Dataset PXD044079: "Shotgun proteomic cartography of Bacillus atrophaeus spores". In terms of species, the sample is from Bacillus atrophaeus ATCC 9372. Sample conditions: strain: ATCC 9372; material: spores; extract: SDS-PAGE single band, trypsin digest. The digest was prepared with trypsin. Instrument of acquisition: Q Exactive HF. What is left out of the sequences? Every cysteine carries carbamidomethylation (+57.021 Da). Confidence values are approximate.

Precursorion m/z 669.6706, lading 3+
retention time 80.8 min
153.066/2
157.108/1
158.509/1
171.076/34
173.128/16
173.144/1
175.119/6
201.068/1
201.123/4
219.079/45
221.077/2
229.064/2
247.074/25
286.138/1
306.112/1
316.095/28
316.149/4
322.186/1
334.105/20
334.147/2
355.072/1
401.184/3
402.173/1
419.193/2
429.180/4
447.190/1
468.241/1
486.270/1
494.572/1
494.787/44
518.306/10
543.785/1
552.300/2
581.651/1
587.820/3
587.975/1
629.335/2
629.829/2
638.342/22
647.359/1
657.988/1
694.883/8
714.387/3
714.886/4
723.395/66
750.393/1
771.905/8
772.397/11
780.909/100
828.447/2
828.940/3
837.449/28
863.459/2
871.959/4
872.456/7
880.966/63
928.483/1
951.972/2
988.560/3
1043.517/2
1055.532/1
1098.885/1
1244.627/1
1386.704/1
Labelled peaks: 157.108 = y1-18; 173.128 = internal SI-28; 175.119 = y1; 201.123 = internal SI; 219.079 = a2; 229.064 = b2-18; 247.074 = b2; 286.138 = internal IDG; 306.112 = a3; 316.095 = b3-18; 316.149 = internal SID; 322.186 = y2; 334.105 = b3; 419.193 = a4; 429.180 = b4-18; 447.190 = b4; 486.270 = y8-17^2; 494.787 = y8^2; 518.306 = y4; 543.785 = y9-17^2; 552.300 = y9^2; 587.820 = y10^2; 629.335 = y5-18; 629.829 = y11-17^2; 638.342 = y11^2; 694.883 = y12^2; 714.387 = y13-18^2; 714.886 = y13-17^2; 723.395 = y13^2; 771.905 = y14-18^2; 772.397 = y14-17^2; 780.909 = y14^2; 828.447 = y15-18^2; 828.940 = y15-17^2; 837.449 = y15^2; 871.959 = y16-18^2; 872.456 = y16-17^2; 880.966 = y16^2; 988.560 = y8
Rank 1: DMSIDGITADGKREPVFR
Conf.: 99%
Modified residues: none
Precursor error: +0.4 ppm
Intensity explained: 89%
Backbone bonds with an ion: 12 of 17
Protein: Aminopeptidase (BATR1942_04990, A0ABM5LW09)
Observed mass: 2005.990 Da
Residues whose order the peaks leave open: D1-M2, G11-E14, P15-V16